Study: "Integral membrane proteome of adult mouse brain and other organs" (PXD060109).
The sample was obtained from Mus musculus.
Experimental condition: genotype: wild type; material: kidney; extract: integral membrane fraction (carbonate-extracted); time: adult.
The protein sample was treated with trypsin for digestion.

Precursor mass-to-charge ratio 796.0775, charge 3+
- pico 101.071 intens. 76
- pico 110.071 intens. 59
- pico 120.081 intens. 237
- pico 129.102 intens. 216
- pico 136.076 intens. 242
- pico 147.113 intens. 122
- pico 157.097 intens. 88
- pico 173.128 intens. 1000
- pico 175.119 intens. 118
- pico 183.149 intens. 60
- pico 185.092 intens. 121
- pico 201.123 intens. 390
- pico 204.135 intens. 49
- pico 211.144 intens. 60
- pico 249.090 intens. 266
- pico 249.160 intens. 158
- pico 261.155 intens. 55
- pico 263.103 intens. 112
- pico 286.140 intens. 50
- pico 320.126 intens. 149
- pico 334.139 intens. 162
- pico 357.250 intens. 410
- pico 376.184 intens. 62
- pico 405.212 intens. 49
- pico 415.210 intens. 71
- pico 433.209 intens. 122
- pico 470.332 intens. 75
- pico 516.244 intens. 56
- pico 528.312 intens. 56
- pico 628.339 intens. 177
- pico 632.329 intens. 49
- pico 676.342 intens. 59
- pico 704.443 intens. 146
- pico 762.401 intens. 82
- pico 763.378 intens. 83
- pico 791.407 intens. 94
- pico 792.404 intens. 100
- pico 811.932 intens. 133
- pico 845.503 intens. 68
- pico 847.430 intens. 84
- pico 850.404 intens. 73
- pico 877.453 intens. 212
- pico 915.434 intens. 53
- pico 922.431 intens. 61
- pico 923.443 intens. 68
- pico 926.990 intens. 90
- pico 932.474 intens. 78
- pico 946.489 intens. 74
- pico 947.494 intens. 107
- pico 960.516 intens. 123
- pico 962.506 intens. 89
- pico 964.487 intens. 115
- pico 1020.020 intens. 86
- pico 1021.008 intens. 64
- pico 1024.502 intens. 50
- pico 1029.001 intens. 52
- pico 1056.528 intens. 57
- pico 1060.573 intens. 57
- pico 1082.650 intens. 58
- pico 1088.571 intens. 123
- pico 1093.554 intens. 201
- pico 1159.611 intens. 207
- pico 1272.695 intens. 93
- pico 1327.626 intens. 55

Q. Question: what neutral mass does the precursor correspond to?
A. Result 2385.211 Da; calc: (m/z − 1.00728) × 3.

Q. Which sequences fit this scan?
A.
- TVFDAVMVC(cam)SGHHIQPHLPLK | firm

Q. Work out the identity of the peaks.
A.
173.13  a(2)
357.25  y(3)
201.12  b(2)
120.08  Imm-F
129.10  y(1)-H2O
877.45  y(15)^2+
1093.55  y(19)^2+
334.14  internal FDA
704.44  y(6)
811.93  y(14)^2+
147.11  y(1)
433.21  internal VFDA
263.10  internal FD
926.99  y(16)^2+
962.51  y(17)^2+
1020.02  y(18)^2+
762.40  y(13)^2+
101.07  Imm-Q
470.33  y(4)
183.15  internal LP-CO
211.14  internal LP
110.07  Imm-H
1082.65  y(9)
516.24  b(5)-H2O
286.14  internal DAV